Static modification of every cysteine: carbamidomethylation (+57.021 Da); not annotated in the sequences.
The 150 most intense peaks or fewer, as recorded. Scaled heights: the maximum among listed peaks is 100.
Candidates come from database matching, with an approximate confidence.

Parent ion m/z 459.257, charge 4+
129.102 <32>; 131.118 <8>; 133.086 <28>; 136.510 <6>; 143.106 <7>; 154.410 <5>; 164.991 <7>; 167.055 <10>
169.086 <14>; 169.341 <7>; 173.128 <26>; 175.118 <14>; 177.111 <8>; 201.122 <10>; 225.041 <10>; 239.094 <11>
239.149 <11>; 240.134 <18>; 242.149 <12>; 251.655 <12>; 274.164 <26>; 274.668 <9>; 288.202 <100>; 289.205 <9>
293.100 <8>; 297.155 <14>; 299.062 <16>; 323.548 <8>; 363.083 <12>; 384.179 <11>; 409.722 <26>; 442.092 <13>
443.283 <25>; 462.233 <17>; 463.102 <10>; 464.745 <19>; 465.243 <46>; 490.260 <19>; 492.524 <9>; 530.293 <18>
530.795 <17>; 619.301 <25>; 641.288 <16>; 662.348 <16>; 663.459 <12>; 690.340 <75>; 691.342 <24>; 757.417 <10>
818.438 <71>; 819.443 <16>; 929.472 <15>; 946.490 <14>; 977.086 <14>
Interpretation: GKEFLSIIQKAESDLR (99%)
PTMs: none
Molecular formula: C81H136N22O26
Calculated mass: 1832.9996 Da
Matched intensity: 57%
Cleavages seen: 10 of 15
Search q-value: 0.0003
Neutral mass: 1832.999 Da
Order not shown by the fragments: G1-F4, L5-S6, S13-D14
Explained peaks:
m/z 175.12: y1
m/z 288.20: y2
m/z 490.26: y4
m/z 619.30: y5
m/z 690.34: y6
m/z 818.44: y7
m/z 409.72: y7(2+)
m/z 946.49: y8
m/z 530.29: y9(2+)
m/z 462.23: b4
m/z 662.35: b6
m/z 929.47: y8-NH3
m/z 464.75: y8-H2O(2+)
m/z 297.16: b3-H2O
m/z 757.42: b7-H2O
m/z 173.13: int. LS-CO
m/z 201.12: int. LS
m/z 242.15: int. IQ
m/z 289.21: y2+i
m/z 530.80: y9(2+)+i
m/z 691.34: y6+i
m/z 819.44: y7+i

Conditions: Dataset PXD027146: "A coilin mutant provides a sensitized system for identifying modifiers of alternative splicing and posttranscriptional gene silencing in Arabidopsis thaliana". Sample species: Arabidopsis thaliana. Experimental condition: strain: Col-0; material: seedlings; time: 2 weeks old. Proteins were proteolysed with trypsin. Tandem mass spectra were obtained on Q Exactive by means of HCD fragmentation.